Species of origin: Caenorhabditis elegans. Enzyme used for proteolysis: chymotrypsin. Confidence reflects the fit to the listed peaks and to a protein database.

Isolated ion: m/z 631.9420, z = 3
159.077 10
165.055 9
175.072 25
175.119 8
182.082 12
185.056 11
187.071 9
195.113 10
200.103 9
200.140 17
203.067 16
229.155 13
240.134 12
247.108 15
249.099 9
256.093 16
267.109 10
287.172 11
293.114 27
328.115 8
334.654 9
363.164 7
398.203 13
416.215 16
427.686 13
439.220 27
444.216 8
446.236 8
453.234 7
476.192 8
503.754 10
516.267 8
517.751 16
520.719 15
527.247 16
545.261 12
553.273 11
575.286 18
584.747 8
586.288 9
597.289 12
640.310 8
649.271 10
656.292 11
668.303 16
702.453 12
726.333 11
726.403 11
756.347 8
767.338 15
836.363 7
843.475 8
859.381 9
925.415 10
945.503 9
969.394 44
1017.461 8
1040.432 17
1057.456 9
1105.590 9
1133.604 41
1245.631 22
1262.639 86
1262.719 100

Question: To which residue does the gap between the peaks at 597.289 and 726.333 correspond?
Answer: Measured gap 129.044 versus residue mass 129.043: a match to glutamate (E).

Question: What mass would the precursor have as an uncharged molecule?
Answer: 1892.804 Da, found by subtracting 1.00728 from the m/z and multiplying the difference by 3.

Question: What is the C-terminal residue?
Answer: Tyrosine (Y)

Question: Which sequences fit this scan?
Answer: DSAKEHGEDAQESAKEY [0.99]

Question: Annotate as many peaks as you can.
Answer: a2+ (175.072); y1+ (182.082); b2-H2O+ (185.056); b2+ (203.067); b3-H2O+ (256.093); int SAK (287.172); y2-H2O+ (293.114); b6++ (334.654); b7++ (363.164); int SAKE (416.215); b8++ (427.686); y3+ (439.220); b9-H2O++ (476.192); b10++ (520.719); b11++ (584.747); y5+ (597.289); a6+ (640.310); b12++ (649.271); b6+ (668.303); y6+ (726.333); b8-H2O+ (836.363); b9+ (969.394); b10+ (1040.432)